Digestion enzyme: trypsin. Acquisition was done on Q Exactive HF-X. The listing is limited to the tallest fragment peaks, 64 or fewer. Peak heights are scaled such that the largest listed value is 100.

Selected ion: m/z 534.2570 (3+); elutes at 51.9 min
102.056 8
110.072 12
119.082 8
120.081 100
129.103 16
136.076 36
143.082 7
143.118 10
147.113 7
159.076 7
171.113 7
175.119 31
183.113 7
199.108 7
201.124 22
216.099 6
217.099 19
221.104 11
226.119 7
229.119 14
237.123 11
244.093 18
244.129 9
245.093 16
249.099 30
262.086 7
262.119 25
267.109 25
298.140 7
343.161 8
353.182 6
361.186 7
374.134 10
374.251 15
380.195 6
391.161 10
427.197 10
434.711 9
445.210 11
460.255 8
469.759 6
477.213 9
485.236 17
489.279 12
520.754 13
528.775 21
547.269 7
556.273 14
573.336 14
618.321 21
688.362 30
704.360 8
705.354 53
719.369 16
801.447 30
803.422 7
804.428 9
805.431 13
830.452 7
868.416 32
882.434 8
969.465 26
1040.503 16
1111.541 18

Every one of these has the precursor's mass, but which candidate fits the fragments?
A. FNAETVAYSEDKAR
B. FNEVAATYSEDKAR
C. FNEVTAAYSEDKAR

B - FNEVAATYSEDKAR.

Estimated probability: 0.99
Ions assigned:
  120.08 imm. F
  705.35 y6
  136.08 imm. Y
  868.42 y7
  175.12 y1
  969.47 y8
  262.12 b2
  201.12 internal EV-CO
  618.32 y5
  1111.54 y10
  244.09 internal NE
  485.24 y8²⁺
  245.09 b2-NH3
  1040.50 y9
  374.25 y3
  556.27 y10²⁺
  229.12 internal EV
  520.75 y9²⁺
  489.28 y4
  143.12 internal VA-CO
  391.16 b3
  374.13 b3-NH3
  244.13 internal DK
  434.71 y7²⁺
  102.06 imm. E
  343.16 internal NEV
  171.11 internal VA
  547.27 y10-H2O²⁺
  143.08 internal AA
  353.18 y6²⁺
  216.10 internal NE-CO
Probable co-eluting peptide: EHIDLVADR/2 at m/z 534.28, with b2 267.11, y3 361.19, b3 380.20, y4 460.26, y5 573.34, y6 688.36, y7 801.45